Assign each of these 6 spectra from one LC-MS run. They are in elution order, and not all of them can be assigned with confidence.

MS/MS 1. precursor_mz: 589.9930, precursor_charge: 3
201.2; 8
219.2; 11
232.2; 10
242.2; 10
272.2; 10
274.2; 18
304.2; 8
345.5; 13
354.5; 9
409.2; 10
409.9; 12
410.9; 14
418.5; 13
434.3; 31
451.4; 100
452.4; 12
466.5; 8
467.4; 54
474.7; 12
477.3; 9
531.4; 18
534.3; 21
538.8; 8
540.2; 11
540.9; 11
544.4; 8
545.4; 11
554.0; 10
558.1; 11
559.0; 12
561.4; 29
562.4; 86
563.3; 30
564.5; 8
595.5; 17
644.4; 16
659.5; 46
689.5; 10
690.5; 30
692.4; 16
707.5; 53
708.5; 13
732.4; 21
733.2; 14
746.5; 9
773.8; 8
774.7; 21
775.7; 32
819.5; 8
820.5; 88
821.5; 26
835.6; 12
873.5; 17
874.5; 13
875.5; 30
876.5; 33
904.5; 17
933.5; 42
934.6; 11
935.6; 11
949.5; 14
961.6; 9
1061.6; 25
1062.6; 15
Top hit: (+304.21)-EEEQLQQQK(+304.21) (fairly high)
Ions assigned: 451.4 -> y1 | 820.5 -> b4 | 562.4 -> y2-17 | 467.4 -> b5^2 | 707.5 -> y3 | 659.5 -> b8^2 | 933.5 -> b5 | 434.3 -> b1 | 561.4 -> y2-18 | 821.5 -> b4+i | 1061.6 -> b6 | 531.4 -> b6^2 | 595.5 -> b7^2 | 692.4 -> b3 | 1062.6 -> b6+i | 410.9 -> b4^2 | 708.5 -> y3+i | 418.5 -> y4^2 | 452.4 -> y1+i | 835.6 -> y4 | 545.4 -> b2-18 | 934.6 -> b5+i | 689.5 -> y3-18 | 354.5 -> y3^2 | 538.8 -> y6^2

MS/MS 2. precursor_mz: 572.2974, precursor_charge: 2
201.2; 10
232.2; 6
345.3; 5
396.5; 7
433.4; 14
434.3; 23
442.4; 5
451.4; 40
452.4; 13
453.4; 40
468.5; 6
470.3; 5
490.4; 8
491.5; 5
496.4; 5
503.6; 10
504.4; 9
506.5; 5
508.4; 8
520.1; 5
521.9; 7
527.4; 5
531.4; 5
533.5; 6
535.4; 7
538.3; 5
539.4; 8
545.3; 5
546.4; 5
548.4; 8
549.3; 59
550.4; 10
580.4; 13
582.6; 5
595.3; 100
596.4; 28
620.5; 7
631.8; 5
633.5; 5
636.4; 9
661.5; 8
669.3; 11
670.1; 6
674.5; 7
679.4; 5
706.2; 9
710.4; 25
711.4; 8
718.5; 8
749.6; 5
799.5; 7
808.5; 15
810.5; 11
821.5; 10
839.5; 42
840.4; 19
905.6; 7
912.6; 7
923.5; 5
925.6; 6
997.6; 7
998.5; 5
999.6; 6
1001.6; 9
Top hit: (+304.21)-EDSYLGR (low)
Ions assigned: 595.3 -> y5 | 549.3 -> b2 | 596.4 -> y5+i | 710.4 -> y6 | 434.3 -> b1 | 550.4 -> b2+i | 636.4 -> b3 | 508.4 -> y4 | 711.4 -> y6+i | 912.6 -> b5 | 799.5 -> b4 | 232.2 -> y2 | 531.4 -> b2-18 | 345.3 -> y3

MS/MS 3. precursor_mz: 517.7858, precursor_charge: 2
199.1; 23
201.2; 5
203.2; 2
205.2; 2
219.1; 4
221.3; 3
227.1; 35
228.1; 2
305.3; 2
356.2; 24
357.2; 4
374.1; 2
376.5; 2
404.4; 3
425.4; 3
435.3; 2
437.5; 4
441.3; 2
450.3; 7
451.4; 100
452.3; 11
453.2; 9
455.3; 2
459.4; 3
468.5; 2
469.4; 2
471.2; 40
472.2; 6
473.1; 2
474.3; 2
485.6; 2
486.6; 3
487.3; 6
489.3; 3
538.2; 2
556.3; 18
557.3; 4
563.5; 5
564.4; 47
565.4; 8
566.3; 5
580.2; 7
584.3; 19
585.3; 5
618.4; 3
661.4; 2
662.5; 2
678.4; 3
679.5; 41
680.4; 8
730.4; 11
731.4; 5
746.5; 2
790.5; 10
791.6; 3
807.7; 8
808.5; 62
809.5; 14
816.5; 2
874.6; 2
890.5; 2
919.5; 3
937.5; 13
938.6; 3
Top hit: not identified

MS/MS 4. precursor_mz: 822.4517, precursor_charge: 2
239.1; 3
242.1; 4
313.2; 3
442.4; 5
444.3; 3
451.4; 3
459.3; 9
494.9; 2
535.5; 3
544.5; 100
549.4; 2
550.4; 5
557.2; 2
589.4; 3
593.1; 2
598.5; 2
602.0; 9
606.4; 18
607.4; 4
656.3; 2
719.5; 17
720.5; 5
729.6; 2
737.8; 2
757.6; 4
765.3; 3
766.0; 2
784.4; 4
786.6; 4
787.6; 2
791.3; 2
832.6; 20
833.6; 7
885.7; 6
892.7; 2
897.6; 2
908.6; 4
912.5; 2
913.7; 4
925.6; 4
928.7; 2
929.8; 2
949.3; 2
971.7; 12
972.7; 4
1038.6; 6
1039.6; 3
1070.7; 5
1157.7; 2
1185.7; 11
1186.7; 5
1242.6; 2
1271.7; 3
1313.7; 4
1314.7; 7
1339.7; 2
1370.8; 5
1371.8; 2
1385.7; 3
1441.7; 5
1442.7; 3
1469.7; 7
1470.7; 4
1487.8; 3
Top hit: (+42.01)-AGAAEDVRLLFGAGVR (fairly high)
Ions assigned: 544.5 -> y10^2 | 832.6 -> y8 | 606.4 -> y6 | 719.5 -> y7 | 971.7 -> y9-17 | 1185.7 -> b11 | 602.0 -> y11^2 | 459.3 -> y5 | 833.6 -> y8+i | 1469.7 -> b15 | 1314.7 -> y12-17 | 1038.6 -> b10 | 1186.7 -> b11+i | 720.5 -> y7+i | 1370.8 -> b14 | 1070.7 -> y10-17 | 607.4 -> y6+i | 925.6 -> b9 | 1470.7 -> b15+i | 972.7 -> y9-17+i | 784.4 -> a8 | 242.1 -> b3 | 1313.7 -> b13 | 313.2 -> b4 | 1039.6 -> b10+i | 589.4 -> y6-17 | 1385.7 -> y13-17 | 557.2 -> b6 | 766.0 -> y15^2 | 494.9 -> y9^2 | 1242.6 -> b12 | 656.3 -> b7 | 1371.8 -> b14+i | 1157.7 -> a11

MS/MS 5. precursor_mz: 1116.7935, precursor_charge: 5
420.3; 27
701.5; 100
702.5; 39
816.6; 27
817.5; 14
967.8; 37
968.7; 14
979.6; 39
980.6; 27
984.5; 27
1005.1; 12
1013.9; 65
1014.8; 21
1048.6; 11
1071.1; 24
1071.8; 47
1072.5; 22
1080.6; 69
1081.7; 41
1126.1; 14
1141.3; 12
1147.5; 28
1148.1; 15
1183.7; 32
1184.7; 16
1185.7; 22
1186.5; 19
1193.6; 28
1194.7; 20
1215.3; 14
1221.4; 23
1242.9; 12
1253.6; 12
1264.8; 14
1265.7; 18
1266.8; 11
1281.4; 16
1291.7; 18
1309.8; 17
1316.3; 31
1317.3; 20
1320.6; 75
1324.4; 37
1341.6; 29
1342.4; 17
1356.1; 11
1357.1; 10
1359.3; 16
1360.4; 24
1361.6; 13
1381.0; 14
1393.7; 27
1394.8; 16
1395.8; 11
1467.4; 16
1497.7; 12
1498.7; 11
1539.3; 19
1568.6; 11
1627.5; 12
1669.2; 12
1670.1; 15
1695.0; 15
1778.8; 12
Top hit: unassigned

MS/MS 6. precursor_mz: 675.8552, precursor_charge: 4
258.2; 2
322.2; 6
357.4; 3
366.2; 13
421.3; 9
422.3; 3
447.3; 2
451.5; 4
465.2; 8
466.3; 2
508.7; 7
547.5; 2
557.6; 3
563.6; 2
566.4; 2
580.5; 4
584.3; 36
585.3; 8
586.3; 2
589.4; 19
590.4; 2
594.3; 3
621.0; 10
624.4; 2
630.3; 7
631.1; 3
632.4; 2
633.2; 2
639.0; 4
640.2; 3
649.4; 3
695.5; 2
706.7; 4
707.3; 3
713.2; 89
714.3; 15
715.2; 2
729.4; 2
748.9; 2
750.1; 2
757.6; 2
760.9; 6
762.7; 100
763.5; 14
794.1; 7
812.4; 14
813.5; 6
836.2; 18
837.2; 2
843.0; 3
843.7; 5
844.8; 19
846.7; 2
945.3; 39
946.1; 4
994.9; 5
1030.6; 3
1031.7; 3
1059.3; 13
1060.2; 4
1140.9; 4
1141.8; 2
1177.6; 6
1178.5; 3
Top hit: unassigned

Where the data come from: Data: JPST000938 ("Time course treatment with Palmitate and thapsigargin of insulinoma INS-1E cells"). The analysed material came from Rattus rattus. Rat INS-1E insulinoma cells were treated with palmitate or thapsigargin over a time course (0, 4, 16, 24 h) in biological duplicate, each set labelled with iTRAQ 8-plex. The study maps the beta-cell proteome response to lipotoxicity and ER stress. Recorded for this sample: material: INS-1E insulinoma cells; strain: INS-1E. Proteins were subjected to digestion with trypsin. Peptides were fragmented with CID and the spectra were recorded on LTQ Orbitrap Velos. The fragment scans are low resolution (about ±0.5 m/z).